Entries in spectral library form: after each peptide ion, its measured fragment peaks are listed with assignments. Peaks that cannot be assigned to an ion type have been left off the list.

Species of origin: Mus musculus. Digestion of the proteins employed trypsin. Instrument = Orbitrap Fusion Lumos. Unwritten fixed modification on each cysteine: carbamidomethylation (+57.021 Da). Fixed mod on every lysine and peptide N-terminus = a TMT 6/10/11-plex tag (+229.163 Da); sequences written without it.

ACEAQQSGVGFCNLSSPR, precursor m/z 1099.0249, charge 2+
120.081 <10> imm F
133.043 <17> imm C(cam)
175.119 <17> y1
230.170 <100> intact tag
255.145 <43> y2-NH3
272.172 <15> y2
273.213 <38> a1
275.081 <15> int CN
290.081 <12> int CE
301.208 <45> b1
359.204 <11> y3
361.118 <11> int CEA
365.128 <12> int GFC
433.243 <20> a2
446.236 <11> y4
461.238 <33> b2
562.286 <43> a3
590.281 <63> b3
633.324 <12> a4
656.336 <10> y6-NH3
661.318 <33> b4
761.382 <17> a5
789.377 <31> b5
917.438 <11> b6
1037.487 <14> y9
1061.484 <15> b8
1062.490 <16> b8 isotope
1160.555 <10> b9
1280.605 <14> y12
1281.606 <17> y12 isotope
Conf.: firm, 99%

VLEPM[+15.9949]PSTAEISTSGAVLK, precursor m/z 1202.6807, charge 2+
230.171 <100> intact tag
245.096 <10> int PM[+15.9949]
301.245 <42> a1
329.240 <73> b1
376.277 <40> y1
414.329 <12> a2
442.324 <54> b2
486.220 <11> int PSTAE
489.361 <28> y2
543.372 <18> a3
571.366 <62> b3
588.429 <13> y3
659.467 <5> y4
668.419 <12> b4
716.488 <12> y5
751.457 <12> b5-CH4SO
803.520 <11> y6
815.455 <6> b5
904.568 <10> y7
991.599 <14> y8
1236.665 <5> b10-CH4SO
1304.762 <5> y11
Conf.: firm, 99%

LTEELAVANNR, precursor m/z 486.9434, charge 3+
175.119 <43> y1
230.171 <100> intact tag
315.260 <7> a1
343.255 <11> b1
474.242 <21> y4
573.310 <13> y5
573.344 <10> b3
674.392 <8> a4
702.387 <27> b4
Conf.: firm, 99%

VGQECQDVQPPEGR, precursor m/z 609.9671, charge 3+
133.043 <33> imm C(cam)
158.093 <21> y1-NH3
175.119 <96> y1
230.170 <69> intact tag
232.141 <28> y2
329.239 <19> b1
386.260 <29> b2
458.236 <33> y4
514.319 <55> b3
555.288 <100> y5
615.365 <22> a4
643.361 <66> b4
666.321 <22> y6-NH3
683.348 <28> y6
1046.475 <53> b7
Conf.: firm, 99%